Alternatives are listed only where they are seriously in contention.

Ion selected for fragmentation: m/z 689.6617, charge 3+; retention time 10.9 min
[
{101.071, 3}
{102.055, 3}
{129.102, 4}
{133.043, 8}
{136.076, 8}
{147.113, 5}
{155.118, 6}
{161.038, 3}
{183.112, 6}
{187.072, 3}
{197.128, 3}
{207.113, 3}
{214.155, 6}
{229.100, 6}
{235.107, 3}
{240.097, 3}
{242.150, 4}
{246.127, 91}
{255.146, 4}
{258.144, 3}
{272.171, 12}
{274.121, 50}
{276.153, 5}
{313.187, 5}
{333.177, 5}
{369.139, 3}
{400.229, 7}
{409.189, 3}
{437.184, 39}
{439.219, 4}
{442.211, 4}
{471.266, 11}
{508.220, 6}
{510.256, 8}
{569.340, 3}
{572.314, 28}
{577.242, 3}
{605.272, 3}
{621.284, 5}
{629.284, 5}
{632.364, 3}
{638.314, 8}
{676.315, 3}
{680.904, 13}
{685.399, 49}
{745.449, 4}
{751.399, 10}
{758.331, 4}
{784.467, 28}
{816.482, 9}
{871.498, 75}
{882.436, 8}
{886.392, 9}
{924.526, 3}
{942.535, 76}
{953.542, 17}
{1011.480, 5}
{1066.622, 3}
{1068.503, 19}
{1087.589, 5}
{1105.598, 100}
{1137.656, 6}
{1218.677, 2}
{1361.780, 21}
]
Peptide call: NKEQEEQLGEMIQAYEK - strong
Calculated monoisotopic mass: 2065.9626 Da
Precursor error: +0.3 ppm
Share of listed intensity explained: 13%
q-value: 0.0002
Stretches of unproven order: N1-E5
Ions assigned: 101.071 Imm-Q, 102.055 Imm-E, 129.102 y1-H2O, 136.076 Imm-Y, 147.113 y1, 258.144 y2-H2O, 276.153 y2, 439.219 y3, 510.256 y4, 621.284 y5-NH3, 629.284 b5, 638.314 y5, 751.399 y6, 758.331 b6, 882.436 y7, 886.392 b7, 1011.480 y8, 1068.503 y9
Probably mixed in: QIALHALSLVGEK, charge 2, m/z 689.91; its peaks: 242.150 b2, 313.187 b3, 333.177 y3, 632.364 y6, 745.449 y7, 816.482 y8, 953.542 y9, 1066.622 y10, 1137.656 y11

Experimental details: The enzyme used for digestion was trypsin. For these measurements the instrument was Orbitrap Fusion Lumos.